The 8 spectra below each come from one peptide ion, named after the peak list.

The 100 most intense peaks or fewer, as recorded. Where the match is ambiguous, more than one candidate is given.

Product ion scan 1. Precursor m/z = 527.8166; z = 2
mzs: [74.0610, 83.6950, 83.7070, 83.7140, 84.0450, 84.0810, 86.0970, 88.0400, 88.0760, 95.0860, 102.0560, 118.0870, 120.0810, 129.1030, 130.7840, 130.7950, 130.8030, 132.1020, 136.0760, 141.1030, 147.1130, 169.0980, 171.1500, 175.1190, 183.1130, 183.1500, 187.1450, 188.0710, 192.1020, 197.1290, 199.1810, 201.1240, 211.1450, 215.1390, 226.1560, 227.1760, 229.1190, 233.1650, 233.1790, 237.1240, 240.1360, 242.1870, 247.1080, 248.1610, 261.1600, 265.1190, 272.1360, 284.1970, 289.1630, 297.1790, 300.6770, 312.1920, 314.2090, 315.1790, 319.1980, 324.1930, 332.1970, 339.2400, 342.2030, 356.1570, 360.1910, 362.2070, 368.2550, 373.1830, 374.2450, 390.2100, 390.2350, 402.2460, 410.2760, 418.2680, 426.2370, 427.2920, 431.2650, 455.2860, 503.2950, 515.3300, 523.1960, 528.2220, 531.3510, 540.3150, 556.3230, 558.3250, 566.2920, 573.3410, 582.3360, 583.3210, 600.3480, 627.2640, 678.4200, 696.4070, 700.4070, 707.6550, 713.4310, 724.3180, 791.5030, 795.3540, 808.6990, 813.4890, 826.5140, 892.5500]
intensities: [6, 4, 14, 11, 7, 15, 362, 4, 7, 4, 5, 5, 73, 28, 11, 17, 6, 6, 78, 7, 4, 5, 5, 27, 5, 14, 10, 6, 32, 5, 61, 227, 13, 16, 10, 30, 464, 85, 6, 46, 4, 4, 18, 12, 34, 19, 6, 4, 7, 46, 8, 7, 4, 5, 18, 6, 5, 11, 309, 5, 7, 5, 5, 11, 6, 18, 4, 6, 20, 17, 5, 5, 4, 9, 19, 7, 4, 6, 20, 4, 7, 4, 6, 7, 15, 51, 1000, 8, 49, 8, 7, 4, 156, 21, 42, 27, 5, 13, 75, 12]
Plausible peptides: {"DLLIPLTNR": "confident"}
Elemental formula: C47H83N13O14 | Measured neutral mass: 1053.619 Da | Residues the ladder does not order: D1-L2
What each peak is:
600.3480 y5
229.1190 b2
86.0970 L/I immonium
342.2030 b3
201.1240 a2
713.4310 y6
826.5140 y7
199.1810 internal LL-28
583.3210 y5-17
227.1760 internal LL
175.1190 y1
503.2950 y4
390.2100 y3
215.1390 internal LT
582.3360 y5-18
183.1500 internal IP-28
211.1450 internal IP
373.1830 y3-17
187.1450 internal LT-28
455.2860 b4
300.6770 y5^2
696.4070 y6-17
312.1920 internal PLT
289.1630 y2
272.1360 y2-17
74.0610 T immonium
324.1930 b3-18
427.2920 a4
426.2370 internal PLTN
197.1290 internal LT-18
314.2090 a3
88.0400 a1

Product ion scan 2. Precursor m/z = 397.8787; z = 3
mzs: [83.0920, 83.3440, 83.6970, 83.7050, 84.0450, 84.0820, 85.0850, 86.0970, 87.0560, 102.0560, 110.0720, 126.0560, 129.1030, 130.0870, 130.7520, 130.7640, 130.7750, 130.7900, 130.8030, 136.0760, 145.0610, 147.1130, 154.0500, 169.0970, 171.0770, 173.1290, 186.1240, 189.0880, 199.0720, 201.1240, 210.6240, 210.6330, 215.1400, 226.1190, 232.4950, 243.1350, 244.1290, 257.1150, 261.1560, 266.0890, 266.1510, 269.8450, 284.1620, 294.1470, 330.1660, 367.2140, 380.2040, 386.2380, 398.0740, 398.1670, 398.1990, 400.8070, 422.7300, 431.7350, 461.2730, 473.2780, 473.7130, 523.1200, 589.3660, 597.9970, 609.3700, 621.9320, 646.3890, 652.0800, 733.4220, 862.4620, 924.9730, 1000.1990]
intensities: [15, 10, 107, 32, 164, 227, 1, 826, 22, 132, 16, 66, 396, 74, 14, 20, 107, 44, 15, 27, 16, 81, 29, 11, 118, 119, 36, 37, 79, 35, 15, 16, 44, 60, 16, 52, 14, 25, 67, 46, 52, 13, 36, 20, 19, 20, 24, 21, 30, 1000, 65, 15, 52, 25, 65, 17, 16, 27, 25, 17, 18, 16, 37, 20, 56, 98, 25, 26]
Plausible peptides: {"ESIESGKTVNK": "confident"}
Elemental formula: C49H86N14O20 | Measured neutral mass: 1190.614 Da | Residues the ladder does not order: E1-I3, T8-V9
What each peak is:
86.0970 L/I immonium
129.1030 y1-18
84.0820 K-17 immonium
84.0450 E-18 immonium
102.0560 a1
173.1290 internal SI-28
862.4620 y8
147.1130 y1
199.0720 b2-18
130.0870 y1-17
261.1560 y2
461.2730 y4
733.4220 y7
422.7300 y8-18^2
243.1350 internal IE
215.1400 internal IE-28
189.0880 a2
646.3890 y6
186.1240 internal GK
201.1240 internal SI
431.7350 y8^2
589.3660 y5
87.0560 N immonium
386.2380 internal GKTV
367.2140 y7^2
330.1660 b3
145.0610 internal SG
244.1290 y2-17
85.0850 K-17 immonium+i

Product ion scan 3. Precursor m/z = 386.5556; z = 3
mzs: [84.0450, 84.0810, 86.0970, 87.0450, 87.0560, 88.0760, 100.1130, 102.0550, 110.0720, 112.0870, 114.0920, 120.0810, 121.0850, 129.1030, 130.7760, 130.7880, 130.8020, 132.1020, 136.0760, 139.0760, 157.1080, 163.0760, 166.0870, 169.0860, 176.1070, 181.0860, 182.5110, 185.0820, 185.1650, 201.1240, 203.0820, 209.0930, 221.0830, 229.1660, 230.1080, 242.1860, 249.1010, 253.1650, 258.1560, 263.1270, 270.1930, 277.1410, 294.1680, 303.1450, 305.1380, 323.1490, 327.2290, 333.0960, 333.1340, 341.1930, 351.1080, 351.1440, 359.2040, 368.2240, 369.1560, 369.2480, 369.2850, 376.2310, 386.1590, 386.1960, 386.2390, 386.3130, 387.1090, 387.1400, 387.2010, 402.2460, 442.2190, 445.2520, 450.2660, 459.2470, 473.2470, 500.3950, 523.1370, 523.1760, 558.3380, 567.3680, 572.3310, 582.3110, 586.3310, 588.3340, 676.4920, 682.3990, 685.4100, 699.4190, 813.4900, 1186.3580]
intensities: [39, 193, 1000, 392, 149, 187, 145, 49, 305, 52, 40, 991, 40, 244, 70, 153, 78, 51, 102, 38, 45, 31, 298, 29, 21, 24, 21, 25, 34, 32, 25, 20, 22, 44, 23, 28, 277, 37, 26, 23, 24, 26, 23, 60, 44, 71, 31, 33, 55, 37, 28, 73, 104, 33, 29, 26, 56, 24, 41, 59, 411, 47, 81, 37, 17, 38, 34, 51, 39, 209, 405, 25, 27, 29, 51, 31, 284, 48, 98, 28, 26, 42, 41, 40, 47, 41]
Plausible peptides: {"RTTNLIRHF": "confident"}
Elemental formula: C51H84N18O13 | Measured neutral mass: 1156.645 Da | Residues the ladder does not order: R1-T2
What each peak is:
86.0970 L/I immonium
120.0810 F immonium
473.2470 b4
110.0720 H immonium
166.0870 y1
572.3310 y4
459.2470 y3
87.0560 N immonium
359.2040 b3
586.3310 b5
303.1450 y2
112.0870 R-17 immonium
445.2520 a4
558.3380 a5
685.4100 y5
699.4190 b6
121.0850 F immonium+i
341.1930 b3-18
442.2190 y3-17
258.1560 b2
270.1930 internal IR
294.1680 internal RH

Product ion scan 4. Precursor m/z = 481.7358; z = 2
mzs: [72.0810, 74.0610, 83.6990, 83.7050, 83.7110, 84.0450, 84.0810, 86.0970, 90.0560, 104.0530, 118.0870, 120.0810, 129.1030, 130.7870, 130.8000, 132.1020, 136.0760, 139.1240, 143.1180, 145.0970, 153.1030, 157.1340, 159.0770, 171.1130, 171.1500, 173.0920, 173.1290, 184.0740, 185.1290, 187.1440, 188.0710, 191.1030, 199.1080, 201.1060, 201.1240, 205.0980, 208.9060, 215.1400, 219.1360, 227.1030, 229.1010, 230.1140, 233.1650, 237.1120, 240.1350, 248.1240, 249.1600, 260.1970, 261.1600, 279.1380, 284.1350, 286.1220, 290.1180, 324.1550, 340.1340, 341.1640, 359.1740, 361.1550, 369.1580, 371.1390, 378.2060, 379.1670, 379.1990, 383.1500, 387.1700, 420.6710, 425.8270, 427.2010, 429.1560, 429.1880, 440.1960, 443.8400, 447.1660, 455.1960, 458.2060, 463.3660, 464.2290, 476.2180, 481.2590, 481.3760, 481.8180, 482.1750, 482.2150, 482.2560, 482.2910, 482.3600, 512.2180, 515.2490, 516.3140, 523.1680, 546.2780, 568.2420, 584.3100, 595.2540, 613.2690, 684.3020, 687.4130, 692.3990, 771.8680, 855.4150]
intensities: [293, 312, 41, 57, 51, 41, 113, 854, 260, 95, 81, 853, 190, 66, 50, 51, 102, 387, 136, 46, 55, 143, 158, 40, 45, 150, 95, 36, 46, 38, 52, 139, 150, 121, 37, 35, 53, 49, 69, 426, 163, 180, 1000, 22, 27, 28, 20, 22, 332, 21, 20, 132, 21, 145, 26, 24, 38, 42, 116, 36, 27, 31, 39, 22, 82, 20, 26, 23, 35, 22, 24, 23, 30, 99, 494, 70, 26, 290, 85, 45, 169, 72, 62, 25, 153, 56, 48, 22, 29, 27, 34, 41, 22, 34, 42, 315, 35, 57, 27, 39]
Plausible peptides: {"FLPEPMGTA": "confident"}
Elemental formula: C44H67N9O13S | Measured neutral mass: 961.457 Da | Residues the ladder does not order: F1-L2, P3-E4
What each peak is:
233.1650 a2
86.0970 L/I immonium
120.0810 F immonium
458.2060 y5-18
227.1030 internal PE
261.1600 b2
684.3020 y7-18
74.0610 T immonium
476.2180 y5
90.0560 y1
230.1140 y3-18
229.1010 internal PM
159.0770 internal GT
173.0920 y2-18
199.1080 internal PE-28
324.1550 internal PEP
191.1030 y2
286.1220 internal PMG
201.1060 internal PM-28
455.1960 internal PEPM
104.0530 M immonium
387.1700 internal PMGT
512.2180 internal PEPMG
361.1550 y4-18
613.2690 internal PEPMGT
84.0450 E-18 immonium
855.4150 b8-18
379.1670 y4
248.1240 y3
584.3100 b5
290.1180 internal MGT

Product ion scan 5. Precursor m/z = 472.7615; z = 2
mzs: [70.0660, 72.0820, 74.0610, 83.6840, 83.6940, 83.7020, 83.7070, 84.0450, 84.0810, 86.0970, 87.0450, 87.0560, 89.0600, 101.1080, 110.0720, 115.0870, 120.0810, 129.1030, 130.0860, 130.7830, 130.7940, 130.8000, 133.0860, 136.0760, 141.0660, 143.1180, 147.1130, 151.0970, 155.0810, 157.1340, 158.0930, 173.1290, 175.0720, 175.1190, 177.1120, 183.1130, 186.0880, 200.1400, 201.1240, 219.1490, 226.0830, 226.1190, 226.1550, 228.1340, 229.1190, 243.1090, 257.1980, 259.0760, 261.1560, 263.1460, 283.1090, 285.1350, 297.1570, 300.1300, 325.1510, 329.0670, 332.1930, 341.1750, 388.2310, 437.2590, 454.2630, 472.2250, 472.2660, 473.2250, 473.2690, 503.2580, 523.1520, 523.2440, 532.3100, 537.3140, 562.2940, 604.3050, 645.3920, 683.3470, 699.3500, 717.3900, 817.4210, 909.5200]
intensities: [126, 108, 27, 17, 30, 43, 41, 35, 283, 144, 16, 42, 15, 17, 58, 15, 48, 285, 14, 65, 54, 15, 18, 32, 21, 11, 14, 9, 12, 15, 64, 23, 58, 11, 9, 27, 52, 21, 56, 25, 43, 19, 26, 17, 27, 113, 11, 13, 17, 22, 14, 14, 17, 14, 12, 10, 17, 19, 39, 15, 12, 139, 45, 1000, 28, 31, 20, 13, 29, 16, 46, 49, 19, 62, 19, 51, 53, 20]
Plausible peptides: {"NANISIANK": "confident"}
Elemental formula: C39H69N13O14 | Measured neutral mass: 943.508 Da | Residues the ladder does not order: N1-A2, S5-I6
What each peak is:
129.1030 y1-18
84.0810 K-17 immonium
86.0970 L/I immonium
158.0930 a2
186.0880 b2
87.0560 a1
532.3100 y5
645.3920 y6
101.1080 K immonium
332.1930 y3
261.1560 y2
130.0860 y1-17
300.1300 b3
147.1130 y1

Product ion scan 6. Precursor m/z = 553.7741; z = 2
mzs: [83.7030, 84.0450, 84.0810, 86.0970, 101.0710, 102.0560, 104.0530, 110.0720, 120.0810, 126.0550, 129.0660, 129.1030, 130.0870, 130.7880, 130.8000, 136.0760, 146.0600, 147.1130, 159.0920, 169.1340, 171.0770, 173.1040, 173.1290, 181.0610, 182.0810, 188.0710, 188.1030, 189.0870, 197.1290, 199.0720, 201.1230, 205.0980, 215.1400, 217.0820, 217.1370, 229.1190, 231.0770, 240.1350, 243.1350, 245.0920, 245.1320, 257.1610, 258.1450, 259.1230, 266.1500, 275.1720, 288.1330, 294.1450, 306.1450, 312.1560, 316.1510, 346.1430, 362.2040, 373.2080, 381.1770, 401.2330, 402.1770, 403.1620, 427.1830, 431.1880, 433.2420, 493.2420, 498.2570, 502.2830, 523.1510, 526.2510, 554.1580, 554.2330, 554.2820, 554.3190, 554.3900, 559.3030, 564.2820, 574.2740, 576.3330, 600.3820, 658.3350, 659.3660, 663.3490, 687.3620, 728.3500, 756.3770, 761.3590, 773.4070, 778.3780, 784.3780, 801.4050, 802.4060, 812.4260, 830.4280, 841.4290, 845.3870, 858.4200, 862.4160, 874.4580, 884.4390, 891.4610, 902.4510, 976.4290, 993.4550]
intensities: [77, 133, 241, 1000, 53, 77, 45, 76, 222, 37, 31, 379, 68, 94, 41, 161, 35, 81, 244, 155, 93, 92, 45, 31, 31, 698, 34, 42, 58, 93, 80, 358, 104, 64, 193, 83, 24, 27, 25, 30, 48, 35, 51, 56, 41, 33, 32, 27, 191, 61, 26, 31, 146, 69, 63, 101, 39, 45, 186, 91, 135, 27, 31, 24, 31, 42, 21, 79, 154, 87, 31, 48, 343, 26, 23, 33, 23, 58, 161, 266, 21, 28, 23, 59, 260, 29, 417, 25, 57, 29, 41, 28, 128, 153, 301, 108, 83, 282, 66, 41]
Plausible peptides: {"IMRTGQNTW": "confident"}
Elemental formula: C47H75N15O14S | Measured neutral mass: 1105.534 Da | Residues the ladder does not order: none
What each peak is:
86.0970 L/I immonium
801.4050 b7
205.0980 y1
874.4580 a8
902.4510 b8
687.3620 b6
159.0920 W immonium
217.1370 a2
306.1450 y2
862.4160 y7
84.0450 Q-17 immonium
884.4390 b8-18
401.2330 b3
976.4290 y8-17
773.4070 a7
659.3660 a6
101.0710 Q immonium
245.1320 b2
559.3030 b5
403.1620 y3-17
104.0530 M immonium
993.4550 y8
402.1770 y3-18
288.1330 y2-18
784.3780 b7-17
845.3870 y7-17
802.4060 b7+i
502.2830 b4

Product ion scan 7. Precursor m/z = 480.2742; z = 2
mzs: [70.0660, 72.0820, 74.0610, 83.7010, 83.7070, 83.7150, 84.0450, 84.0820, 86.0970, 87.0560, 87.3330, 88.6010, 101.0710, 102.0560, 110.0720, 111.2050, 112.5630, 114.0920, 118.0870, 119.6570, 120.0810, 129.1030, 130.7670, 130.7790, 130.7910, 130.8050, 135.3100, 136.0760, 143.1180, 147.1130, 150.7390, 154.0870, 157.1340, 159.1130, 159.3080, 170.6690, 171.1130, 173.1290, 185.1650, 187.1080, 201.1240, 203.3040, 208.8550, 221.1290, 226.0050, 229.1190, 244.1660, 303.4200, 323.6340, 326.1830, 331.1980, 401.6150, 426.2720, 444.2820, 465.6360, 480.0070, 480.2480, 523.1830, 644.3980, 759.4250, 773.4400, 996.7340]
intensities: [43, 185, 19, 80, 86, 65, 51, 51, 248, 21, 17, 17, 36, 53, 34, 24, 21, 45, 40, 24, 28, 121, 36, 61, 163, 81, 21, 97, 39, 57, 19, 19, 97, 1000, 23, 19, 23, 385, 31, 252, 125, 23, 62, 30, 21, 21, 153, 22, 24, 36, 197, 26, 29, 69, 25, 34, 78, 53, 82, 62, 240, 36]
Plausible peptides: {"SVESIISPK": "confident"}
Elemental formula: C42H74N10O15 | Measured neutral mass: 958.534 Da | Residues the ladder does not order: S1-V2, S4-I5
What each peak is:
159.1130 a2
173.1290 internal SI-28
187.1080 b2
86.0970 L/I immonium
773.4400 y7
331.1980 y3
72.0820 V immonium
244.1660 y2
201.1240 internal SI
129.1030 y1-18
644.3980 y6
444.2820 y4
147.1130 y1
102.0560 E immonium
84.0450 E-18 immonium
84.0820 K-17 immonium
70.0660 P immonium
426.2720 y4-18
229.1190 internal VE

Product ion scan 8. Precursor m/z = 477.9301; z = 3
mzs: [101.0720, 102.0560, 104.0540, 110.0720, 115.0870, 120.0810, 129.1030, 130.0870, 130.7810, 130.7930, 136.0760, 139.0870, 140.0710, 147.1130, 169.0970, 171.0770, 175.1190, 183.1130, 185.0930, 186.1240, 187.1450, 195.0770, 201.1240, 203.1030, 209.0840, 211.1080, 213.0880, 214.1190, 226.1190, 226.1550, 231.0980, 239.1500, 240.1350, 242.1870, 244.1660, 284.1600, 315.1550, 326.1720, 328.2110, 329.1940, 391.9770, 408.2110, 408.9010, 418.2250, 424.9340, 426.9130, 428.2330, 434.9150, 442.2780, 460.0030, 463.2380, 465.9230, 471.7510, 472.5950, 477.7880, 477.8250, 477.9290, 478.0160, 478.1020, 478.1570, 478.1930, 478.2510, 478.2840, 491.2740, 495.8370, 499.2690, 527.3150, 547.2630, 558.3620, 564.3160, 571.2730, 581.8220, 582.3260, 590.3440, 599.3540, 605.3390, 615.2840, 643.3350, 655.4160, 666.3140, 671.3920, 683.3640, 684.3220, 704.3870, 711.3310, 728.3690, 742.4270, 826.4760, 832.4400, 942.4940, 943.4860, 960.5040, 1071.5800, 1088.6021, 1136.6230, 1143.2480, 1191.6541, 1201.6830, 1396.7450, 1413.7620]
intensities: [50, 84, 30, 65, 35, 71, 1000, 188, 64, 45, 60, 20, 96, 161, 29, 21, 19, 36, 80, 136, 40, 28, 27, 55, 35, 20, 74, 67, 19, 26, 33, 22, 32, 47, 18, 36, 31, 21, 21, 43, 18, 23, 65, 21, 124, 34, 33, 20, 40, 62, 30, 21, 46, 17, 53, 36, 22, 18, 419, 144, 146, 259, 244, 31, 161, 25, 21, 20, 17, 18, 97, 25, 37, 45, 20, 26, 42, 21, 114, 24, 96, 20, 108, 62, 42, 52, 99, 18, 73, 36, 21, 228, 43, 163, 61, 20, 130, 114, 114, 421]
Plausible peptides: {"ETLKQQNVRGMK": "confident"}
Elemental formula: C59H106N20O19S | Measured neutral mass: 1430.768 Da | Residues the ladder does not order: R9-M11
What each peak is:
129.1030 y1-18
960.5040 y8
130.0870 y1-17
1088.6021 y9
147.1130 y1
1201.6830 y10
102.0560 a1
213.0880 b2-18
832.4400 y7
704.3870 y6
1136.6230 b10-18
203.1030 a2
101.0720 Q immonium
590.3440 y5
1071.5800 y9-17
582.3260 b5-18
231.0980 b2
491.2740 y4
104.0540 M immonium
408.2110 y7-17^2
477.9290 precursor^3
643.3350 b11^2
326.1720 b3-18
943.4860 y8-17
434.9150 y11^3

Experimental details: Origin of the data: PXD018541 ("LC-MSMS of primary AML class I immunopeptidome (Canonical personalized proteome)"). The sample material stems from Homo sapiens. The peptides were analyzed without enzymatic digestion. Acquisition was done on Q Exactive HF.